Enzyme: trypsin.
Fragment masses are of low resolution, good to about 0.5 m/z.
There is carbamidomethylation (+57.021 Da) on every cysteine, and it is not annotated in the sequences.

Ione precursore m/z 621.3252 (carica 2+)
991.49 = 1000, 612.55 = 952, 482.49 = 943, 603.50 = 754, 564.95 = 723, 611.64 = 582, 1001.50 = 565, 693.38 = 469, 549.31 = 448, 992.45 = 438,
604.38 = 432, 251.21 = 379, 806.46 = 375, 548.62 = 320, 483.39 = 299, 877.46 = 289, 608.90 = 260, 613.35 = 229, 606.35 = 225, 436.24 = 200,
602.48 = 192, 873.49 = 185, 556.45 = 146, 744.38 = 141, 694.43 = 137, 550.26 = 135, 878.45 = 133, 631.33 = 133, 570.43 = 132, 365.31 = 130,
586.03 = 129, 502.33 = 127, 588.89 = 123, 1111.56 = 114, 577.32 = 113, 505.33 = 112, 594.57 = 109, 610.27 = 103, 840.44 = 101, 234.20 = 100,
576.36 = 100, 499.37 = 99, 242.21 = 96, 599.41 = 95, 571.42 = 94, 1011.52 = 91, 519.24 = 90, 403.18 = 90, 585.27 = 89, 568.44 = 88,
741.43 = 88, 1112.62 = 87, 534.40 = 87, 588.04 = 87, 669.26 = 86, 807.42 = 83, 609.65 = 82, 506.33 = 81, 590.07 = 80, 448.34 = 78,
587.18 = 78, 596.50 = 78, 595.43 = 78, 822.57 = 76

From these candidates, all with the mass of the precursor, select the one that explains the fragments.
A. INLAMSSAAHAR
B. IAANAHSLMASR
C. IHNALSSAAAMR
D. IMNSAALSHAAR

C fits best.

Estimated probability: 99%
Interpreted peaks: 251.21 (b2) | 365.31 (b3) | 436.24 (b4) | 448.34 (y4) | 519.24 (y5) | 534.40 (b11^2) | 549.31 (b5) | 550.26 (b5 13C) | 564.95 (y11^2) | 606.35 (y6) | 612.55 (precursor-H2O^2) | 693.38 (y7) | 694.43 (y7 13C) | 806.46 (y8) | 807.42 (y8 13C) | 877.46 (y9) | 878.45 (y9 13C) | 991.49 (y10) | 992.45 (y10 13C) | 1111.56 (y11-NH3) | 1112.62 (y11-NH3 13C)